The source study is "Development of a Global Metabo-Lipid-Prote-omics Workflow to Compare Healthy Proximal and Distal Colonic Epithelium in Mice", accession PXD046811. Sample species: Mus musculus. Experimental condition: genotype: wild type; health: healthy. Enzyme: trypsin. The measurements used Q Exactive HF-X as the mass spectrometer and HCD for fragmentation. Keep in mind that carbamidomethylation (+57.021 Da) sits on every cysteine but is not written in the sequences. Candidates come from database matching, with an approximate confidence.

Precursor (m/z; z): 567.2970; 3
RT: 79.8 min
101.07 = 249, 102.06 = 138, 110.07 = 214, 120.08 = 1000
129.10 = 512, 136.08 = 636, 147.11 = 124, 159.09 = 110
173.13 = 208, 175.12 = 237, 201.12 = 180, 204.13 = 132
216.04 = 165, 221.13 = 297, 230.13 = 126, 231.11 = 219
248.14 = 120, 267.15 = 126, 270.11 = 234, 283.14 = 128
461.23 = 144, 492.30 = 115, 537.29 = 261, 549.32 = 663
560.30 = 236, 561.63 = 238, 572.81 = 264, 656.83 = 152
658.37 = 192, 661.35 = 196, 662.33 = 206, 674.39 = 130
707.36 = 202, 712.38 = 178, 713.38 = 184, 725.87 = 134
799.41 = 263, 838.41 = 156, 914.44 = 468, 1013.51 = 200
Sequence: unidentified
Observed mass: 1698.869 Da